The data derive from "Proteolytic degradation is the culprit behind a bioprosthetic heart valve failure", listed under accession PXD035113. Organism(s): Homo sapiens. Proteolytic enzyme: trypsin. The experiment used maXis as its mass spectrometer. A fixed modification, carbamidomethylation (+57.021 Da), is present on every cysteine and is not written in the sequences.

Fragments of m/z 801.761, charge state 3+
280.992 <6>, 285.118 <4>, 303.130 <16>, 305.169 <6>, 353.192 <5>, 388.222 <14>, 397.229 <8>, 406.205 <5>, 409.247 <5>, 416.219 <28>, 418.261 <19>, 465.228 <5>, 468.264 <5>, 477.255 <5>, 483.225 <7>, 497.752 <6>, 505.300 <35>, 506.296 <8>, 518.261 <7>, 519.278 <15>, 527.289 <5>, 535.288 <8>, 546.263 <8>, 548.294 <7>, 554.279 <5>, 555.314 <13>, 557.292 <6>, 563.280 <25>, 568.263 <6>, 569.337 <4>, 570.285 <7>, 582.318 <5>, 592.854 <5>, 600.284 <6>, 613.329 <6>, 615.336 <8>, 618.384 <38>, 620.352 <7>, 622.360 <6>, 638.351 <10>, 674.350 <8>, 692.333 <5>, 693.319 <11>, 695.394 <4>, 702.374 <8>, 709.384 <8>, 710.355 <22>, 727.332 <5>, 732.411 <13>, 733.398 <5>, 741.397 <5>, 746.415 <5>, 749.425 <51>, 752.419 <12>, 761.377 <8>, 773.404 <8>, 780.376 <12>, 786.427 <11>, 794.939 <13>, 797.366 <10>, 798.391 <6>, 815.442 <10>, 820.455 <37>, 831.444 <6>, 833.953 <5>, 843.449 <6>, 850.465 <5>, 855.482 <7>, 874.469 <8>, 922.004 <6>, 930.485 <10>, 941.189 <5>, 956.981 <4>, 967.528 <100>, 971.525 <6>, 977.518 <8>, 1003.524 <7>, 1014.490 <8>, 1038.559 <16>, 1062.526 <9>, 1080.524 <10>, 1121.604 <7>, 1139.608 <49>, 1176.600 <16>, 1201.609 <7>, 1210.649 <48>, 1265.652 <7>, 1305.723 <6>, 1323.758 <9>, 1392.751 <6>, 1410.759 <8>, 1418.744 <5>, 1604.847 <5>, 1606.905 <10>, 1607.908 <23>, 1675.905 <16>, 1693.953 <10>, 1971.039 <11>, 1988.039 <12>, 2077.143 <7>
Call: STNIFFSPVSIATAFAMLSLGTK
Posterior probability: 0.99
Could also be: nothing close
Mods: none
Elemental formula: C111H175N25O32S
Matched intensity: 59%
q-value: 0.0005
Species: Homo sapiens
Ion assignments: 285.118 = b(3)-18 | 303.130 = b(3) | 388.222 = a(4) | 416.219 = b(4) | 418.261 = y(4) | 505.300 = y(5) | 535.288 = a(5) | 546.263 = b(5)-17 | 563.280 = b(5) | 618.384 = y(6) | 692.333 = b(6)-18 | 693.319 = b(6)-17 | 710.355 = b(6) | 746.415 = y(15)-18^2 | 749.425 = y(7) | 794.939 = y(16)-18^2 | 820.455 = y(8) | 967.528 = y(9) | 1038.559 = y(10) | 1062.526 = b(10)-18 | 1080.524 = b(10) | 1121.604 = y(11)-18 | 1139.608 = y(11) | 1176.600 = b(11)-17 | 1210.649 = y(12) | 1305.723 = y(13)-18 | 1323.758 = y(13) | 1392.751 = y(14)-18 | 1410.759 = y(14) | 1418.744 = b(14)-18 | 1606.905 = y(16) | 1675.905 = y(17)-18 | 1693.953 = y(17) | 1971.039 = y(19)-17 | 1988.039 = y(19)